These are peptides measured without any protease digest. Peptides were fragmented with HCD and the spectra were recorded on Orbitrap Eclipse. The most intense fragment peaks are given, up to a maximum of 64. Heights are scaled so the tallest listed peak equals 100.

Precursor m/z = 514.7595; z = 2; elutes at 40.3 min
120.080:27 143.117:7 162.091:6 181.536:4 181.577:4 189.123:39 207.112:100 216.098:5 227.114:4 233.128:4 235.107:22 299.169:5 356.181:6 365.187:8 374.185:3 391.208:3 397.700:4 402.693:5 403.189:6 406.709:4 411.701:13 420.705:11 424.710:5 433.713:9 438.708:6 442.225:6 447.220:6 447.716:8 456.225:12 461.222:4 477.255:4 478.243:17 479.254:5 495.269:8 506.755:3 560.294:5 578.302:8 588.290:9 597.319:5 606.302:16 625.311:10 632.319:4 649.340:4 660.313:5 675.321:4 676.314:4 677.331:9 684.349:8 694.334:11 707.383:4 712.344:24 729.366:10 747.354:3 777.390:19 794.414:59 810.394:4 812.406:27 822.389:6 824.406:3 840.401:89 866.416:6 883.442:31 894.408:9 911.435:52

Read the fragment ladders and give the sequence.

Neutral precursor mass: 1027.504 Da, from m/z 514.7595 at charge 2+.

y series | from C-terminus | start H2O + H+ (19.018):
y2 189.123: +170.105 = tentatively A + V, or G + L/I, order unknown
y(n) 707.383: +518.260 = a gap of unknown composition
y(n) 794.414: +87.031 = S
From the final y ion to the whole peptide (MH+): 234.10 = tentatively A + Y, or F + S, or H + P, order unknown

b ladder, read from the N-terminal end, beginning with a proton (1.007):
b2 235.107: +234.100 = tentatively A + Y, or F + S, or H + P, order unknown
b4 478.243: +243.136 = tentatively D + K, or R + S, order unknown
b5 625.311: +147.068 = F
b6 712.344: +87.033 = S
b7 840.401: +128.057 = Q
b8 911.435: +71.034 = A
From the last b ion to the whole peptide (MH+, less water): 99.07 = V

b 478.243 plus y 707.383 differs from the neutral mass plus two protons by 156.11 = R

The steps fix [234.100 Da]SRFSQAV, where a mass stands for residues that they leave open.

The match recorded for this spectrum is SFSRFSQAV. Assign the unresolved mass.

234.100 Da is SF, whose residues add up to 234.100.
Calculated mass 1027.509 Da; observed 1027.504 Da.

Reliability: 0.99
Labelled peaks: {"189.123": "y2", "707.383": "y6", "794.414": "y7", "235.107": "b2", "478.243": "b4", "625.311": "b5", "712.344": "b6", "840.401": "b7", "420.705": "b7^2+", "911.435": "b8", "456.225": "b8^2+", "777.390": "y7-17", "461.222": "b4-17", "694.334": "b6-18", "822.389": "b7-18", "411.701": "b7-18^2+", "894.408": "b8-17", "447.220": "b8-18^2+", "447.716": "b8-17^2+", "207.112": "a2", "597.319": "a5", "684.349": "a6", "812.406": "a7", "883.442": "a8", "216.098": "SQ internal", "391.208": "FSR internal", "120.080": "Imm-F"}